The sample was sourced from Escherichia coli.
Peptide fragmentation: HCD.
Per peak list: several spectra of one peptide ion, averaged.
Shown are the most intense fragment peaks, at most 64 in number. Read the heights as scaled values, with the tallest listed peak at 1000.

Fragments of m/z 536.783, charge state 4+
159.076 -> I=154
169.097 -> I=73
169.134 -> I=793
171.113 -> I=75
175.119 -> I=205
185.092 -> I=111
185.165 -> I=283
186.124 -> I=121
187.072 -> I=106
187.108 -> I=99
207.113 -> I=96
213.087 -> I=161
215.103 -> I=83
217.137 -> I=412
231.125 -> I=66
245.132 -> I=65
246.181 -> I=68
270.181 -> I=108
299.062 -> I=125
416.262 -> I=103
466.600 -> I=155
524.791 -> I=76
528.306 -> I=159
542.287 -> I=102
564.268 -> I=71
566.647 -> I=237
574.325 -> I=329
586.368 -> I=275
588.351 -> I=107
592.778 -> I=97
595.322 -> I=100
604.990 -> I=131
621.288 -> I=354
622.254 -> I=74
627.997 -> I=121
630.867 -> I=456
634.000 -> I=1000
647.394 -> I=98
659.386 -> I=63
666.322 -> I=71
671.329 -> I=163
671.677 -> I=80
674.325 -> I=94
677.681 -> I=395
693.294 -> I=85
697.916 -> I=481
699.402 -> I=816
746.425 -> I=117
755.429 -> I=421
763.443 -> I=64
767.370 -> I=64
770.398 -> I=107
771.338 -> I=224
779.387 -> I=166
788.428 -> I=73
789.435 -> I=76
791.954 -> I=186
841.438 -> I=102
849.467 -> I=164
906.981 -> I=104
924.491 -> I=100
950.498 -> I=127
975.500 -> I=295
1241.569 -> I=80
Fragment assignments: y16(3+) = 634.000, y11(2+) = 699.402, y10(2+) = 630.867, a2 = 217.137, y17(3+) = 677.681, y9(2+) = 574.325, y14(3+) = 566.647, y1 = 175.119, y13(2+) = 791.954, y6 = 779.387, y14(2+) = 849.467, y13(3+) = 528.306, y11(3+) = 466.600, y15(3+) = 604.990, y16(2+) = 950.498, internal GK = 186.124, y15(2+) = 906.981, y8(2+) = 524.791, b2 = 245.132, y12(2+) = 763.443
Peptide call: LMSDDGKHIVIRPLAYC[Carbamidomethyl]R, high
Theoretical neutral mass: 2143.1030 Da | Share of listed intensity explained: 45% | Backbone bonds with an ion: 12 of 17 | Taxon: Escherichia coli | Stretches of unproven order: I11-R12, P13-C17